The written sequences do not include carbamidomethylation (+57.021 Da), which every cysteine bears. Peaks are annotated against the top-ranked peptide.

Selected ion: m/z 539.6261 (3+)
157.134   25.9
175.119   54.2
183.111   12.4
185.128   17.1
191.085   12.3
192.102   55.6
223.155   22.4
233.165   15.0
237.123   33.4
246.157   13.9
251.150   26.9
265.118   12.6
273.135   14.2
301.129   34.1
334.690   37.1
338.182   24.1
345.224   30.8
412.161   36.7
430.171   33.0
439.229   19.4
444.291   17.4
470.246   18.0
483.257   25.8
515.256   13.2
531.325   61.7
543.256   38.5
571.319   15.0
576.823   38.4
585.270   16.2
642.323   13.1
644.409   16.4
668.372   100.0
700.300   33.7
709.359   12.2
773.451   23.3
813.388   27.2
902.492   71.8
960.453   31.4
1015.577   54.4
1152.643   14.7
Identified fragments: 175.119 (y1) | 246.157 (y2) | 345.224 (y3) | 444.291 (y4) | 531.325 (y5) | 644.409 (y6) | 773.451 (y7) | 902.492 (y8) | 1015.577 (y9) | 1152.643 (y10) | 576.823 (y10^2) | 265.118 (b2) | 668.372 (y12-NH3^2) | 237.123 (a2) | 223.155 (internal IH-CO) | 251.150 (internal IH) | 338.182 (internal SIH) | 439.229 (internal TSIH)
ID: YTSIHIEELSVVAR (firm)
PTMs: none
Formula: C72H117N19O23
Monoisotopic mass: 1615.8570 Da
Precursor mass error: -0.3 ppm
Species: Cupriavidus metallidurans
Observed mass: 1615.856 Da
Order not fixed by the main ion series: Y1-T2, S3-I4
Likely interfering peptide: IASMEQFLDDASHR/3 at m/z 540.59, with 185.128 (b2) | 470.246 (y4) | 585.270 (y5) | 700.300 (y6) | 813.388 (y7) | 960.453 (y8)

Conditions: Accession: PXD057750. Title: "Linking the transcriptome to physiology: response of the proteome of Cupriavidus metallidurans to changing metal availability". Organism(s): Cupriavidus metallidurans CH34. Conditions of this sample: medium: Tris-buffered mineral salt medium with sodium gluconate. Digested with trypsin. Data were collected with HCD fragmentation on Orbitrap Exploris 480.